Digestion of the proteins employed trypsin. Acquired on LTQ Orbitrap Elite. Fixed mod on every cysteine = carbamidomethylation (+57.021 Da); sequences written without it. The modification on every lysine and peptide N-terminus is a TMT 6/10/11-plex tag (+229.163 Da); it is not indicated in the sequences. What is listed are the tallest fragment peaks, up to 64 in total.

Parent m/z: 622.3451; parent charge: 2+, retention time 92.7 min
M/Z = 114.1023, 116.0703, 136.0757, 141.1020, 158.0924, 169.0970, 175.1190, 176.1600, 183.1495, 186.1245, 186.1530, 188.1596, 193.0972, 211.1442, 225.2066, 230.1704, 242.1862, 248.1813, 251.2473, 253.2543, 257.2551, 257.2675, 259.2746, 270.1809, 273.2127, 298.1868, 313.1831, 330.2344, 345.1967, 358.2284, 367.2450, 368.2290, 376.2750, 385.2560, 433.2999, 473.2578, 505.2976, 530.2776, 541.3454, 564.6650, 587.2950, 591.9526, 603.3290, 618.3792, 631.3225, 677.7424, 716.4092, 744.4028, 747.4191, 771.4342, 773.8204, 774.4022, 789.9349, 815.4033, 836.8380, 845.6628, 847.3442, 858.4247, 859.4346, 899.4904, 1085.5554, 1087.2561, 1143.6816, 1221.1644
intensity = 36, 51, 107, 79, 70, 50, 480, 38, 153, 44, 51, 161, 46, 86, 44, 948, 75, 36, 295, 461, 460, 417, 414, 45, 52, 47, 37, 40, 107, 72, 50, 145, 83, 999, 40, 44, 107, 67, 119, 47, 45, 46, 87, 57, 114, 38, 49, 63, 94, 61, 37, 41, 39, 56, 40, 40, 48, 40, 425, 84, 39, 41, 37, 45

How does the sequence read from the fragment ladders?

Given a precursor m/z of 622.3451 and a charge of 2+, the neutral mass equals 1242.676 Da.

In the y series, reading runs from the C-terminus and begins at water plus a proton (19.018):
y1 175.1190: +156.1012 = R
y3 385.2560: +210.1370 = a gap (could be L/I + P, in either order)
y? 771.4342: +386.1782 = unidentified residues
y? 899.4904: +128.0562 = Q
What is left from the last y ion to MH+: 344.19 = D with the terminal +229.16

b series, read from the N-terminus, beginning at a proton (1.007):
b1 345.1967: +344.1894 = D with the terminal +229.16
b2 473.2578: +128.0611 = Q
b3 530.2776: +57.0198 = G
b4 631.3225: +101.0449 = T
b5 744.4028: +113.0803 = L/I
b6 859.4346: +115.0318 = D
From: last b ion; to: whole peptide (MH+ - H2O); difference: 366.24 = unidentified residues

So far the sequence reads DQGTLD{210.1370}R, with masses in place of the unread parts. I and L are not distinguished.

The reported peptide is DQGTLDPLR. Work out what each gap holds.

- PL: calculated 210.137, observed 210.1370
The peptide's calculated mass is 1242.677 Da.

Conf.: firm, 99%
Matched peaks:
y1	175.1190
y3	385.2560
y7	771.4342
y8	899.4904
b1	345.1967
b2	473.2578
b3	530.2776
b4	631.3225
b5	744.4028
b6	859.4346
y1-NH3	158.0924
y3-H2O	367.2450
y3-NH3	368.2290
a4	603.3290
a5	716.4092
whole tag	230.1704